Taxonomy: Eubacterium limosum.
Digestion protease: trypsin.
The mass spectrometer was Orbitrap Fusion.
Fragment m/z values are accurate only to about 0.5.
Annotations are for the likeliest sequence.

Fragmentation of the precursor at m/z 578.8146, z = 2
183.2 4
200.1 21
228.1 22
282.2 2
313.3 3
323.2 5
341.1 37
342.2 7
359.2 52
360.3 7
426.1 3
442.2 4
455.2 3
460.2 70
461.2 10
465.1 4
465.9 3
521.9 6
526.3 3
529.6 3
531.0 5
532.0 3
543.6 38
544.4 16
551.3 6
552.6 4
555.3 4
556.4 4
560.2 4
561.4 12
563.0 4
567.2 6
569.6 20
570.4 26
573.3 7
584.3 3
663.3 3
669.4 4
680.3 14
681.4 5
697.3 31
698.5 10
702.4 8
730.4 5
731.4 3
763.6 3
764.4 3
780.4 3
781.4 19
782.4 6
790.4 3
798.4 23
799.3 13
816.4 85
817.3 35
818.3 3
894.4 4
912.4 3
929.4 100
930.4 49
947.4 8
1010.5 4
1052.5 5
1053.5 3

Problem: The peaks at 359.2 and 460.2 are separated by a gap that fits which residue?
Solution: Gap 101.0: threonine (T), residue mass 101.0.

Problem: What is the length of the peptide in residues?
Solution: The peptide has 10 residues.

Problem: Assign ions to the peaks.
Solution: 359.2: y3+, 460.2: y4+, 573.3: y5+, 702.4: y6+, 816.4: y7+, 929.4: y8+, 228.1: b2+, 341.1: b3+, 455.2: b4+, 584.3: b5+, 697.3: b6+, 798.4: b7+, 1010.5: b9+, 442.2: y4-H2O+, 555.3: y5-H2O+, 912.4: y8-NH3+, 323.2: b3-H2O+, 567.2: b5-NH3+, 680.3: b6-NH3+, 780.4: b7-H2O+, 781.4: b7-NH3+, 200.1: a2+, 313.3: a3+, 569.6: p-H2O++, 360.3: y3+ isotope, 461.2: y4+ isotope, 681.4: b6-NH3+ isotope, 698.5: b6+ isotope, 782.4: b7-NH3+ isotope, 817.3: y7+ isotope, 930.4: y8+ isotope

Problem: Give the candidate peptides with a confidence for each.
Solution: NLINEITPDK (0.99)

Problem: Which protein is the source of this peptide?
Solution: V-type ATP synthase subunit C (B2M23_17660, A0AAC9QWU5), residues 69 to 78; it is shared, with other genes numbering 2.

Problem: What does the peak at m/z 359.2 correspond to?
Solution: m/z 359.2 is y3+: the last 3 residues (PDK), charge 1+.

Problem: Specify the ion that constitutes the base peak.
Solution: Ion y8+ is the peak at m/z 929.4: the last 8 residues (INEITPDK), charge 1+.